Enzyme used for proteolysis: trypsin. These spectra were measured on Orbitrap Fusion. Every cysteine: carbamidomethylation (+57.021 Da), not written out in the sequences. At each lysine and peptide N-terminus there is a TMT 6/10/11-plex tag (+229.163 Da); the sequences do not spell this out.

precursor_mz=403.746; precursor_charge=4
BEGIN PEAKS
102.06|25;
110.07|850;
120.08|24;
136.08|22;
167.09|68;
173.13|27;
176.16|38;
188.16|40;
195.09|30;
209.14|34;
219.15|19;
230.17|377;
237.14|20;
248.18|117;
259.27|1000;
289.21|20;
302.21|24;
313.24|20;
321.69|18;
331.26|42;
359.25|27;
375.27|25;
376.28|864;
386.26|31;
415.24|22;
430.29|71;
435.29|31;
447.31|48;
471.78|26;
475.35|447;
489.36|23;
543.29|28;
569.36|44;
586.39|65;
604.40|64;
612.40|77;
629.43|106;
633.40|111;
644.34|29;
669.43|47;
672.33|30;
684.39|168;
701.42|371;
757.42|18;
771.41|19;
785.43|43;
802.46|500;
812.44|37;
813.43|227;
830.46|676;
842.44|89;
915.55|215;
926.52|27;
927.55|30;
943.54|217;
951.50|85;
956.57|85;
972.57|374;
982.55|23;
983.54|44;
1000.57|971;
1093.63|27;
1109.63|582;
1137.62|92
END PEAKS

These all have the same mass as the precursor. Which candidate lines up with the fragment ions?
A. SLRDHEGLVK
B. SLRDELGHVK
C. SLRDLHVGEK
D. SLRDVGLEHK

Option: B; peptide: SLRDELGHVK. Matched b and y ions stand at 6 for A, 11 for B, 4 for C and 5 for D.

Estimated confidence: 0.99
Matched peaks: 1000.57 -> b7+, 376.28 -> y1+, 110.07 -> H immonium, 830.46 -> b5+, 1109.63 -> a8+, 802.46 -> a5+, 475.35 -> y2+, 230.17 -> cleaved tag, 972.57 -> a7+, 701.42 -> b4+, 813.43 -> b5-NH3+, 943.54 -> b6+, 915.55 -> a6+, 684.39 -> b4-NH3+, 1137.62 -> b8+, 612.40 -> y3+, 430.29 -> b2+, 167.09 -> int. GH-CO, 586.39 -> b3+, 669.43 -> y4+, 983.54 -> b7-NH3+, 569.36 -> b3-NH3+, 209.14 -> int. HV-CO, 195.09 -> int. GH, 926.52 -> b6-NH3+, 359.25 -> y1-NH3+, 102.06 -> E immonium, 982.55 -> b7-H2O+, 289.21 -> a1+, 237.14 -> int. HV